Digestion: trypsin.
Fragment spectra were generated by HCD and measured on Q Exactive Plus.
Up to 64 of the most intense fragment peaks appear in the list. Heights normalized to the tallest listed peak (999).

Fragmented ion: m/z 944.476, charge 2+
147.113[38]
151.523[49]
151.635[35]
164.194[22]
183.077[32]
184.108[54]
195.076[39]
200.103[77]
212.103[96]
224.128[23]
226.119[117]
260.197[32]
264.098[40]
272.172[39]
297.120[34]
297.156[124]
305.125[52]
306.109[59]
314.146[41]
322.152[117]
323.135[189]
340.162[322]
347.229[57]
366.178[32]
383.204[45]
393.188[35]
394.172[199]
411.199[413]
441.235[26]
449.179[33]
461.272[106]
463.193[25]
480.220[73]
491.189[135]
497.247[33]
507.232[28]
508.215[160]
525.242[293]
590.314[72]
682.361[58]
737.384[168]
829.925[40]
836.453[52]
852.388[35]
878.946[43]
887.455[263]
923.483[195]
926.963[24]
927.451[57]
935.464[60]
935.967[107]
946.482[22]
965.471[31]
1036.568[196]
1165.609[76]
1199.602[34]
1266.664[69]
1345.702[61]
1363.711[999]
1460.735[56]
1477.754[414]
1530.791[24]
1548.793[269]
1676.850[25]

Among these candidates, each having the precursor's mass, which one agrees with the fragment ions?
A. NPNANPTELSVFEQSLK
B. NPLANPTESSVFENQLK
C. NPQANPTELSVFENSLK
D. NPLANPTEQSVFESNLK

C; NPQANPTELSVFENSLK. Compare the matched b and y ions: 7 for A, 5 for B, 23 for C and 11 for D.

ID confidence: 99%
Fragment ions:
m/z 147.113: y1
m/z 184.108: a2
m/z 195.076: b2-17
m/z 200.103: QA internal
m/z 212.103: b2
m/z 226.119: PQ internal
m/z 260.197: y2
m/z 297.156: PQA internal
m/z 314.146: QAN internal
m/z 322.152: b3-18
m/z 323.135: b3-17
m/z 340.162: b3
m/z 347.229: y3
m/z 383.204: a4
m/z 393.188: b4-18
m/z 394.172: b4-17
m/z 411.199: b4
m/z 441.235: PTEL internal
m/z 461.272: y4
m/z 497.247: a5
m/z 507.232: b5-18
m/z 508.215: b5-17
m/z 525.242: b5
m/z 590.314: y5
m/z 682.361: y12^2+
m/z 737.384: y6
m/z 829.925: y15-18^2+
m/z 836.453: y7
m/z 852.388: b8
m/z 878.946: y16-17^2+
m/z 887.455: y16^2+
m/z 923.483: y8
m/z 935.464: p-18^2+
m/z 935.967: p-17^2+
m/z 965.471: b9
m/z 1036.568: y9
m/z 1165.609: y10
m/z 1266.664: y11
m/z 1345.702: y12-18
m/z 1363.711: y12
m/z 1460.735: y13-17
m/z 1477.754: y13
m/z 1530.791: y14-18
m/z 1548.793: y14
m/z 1676.850: y15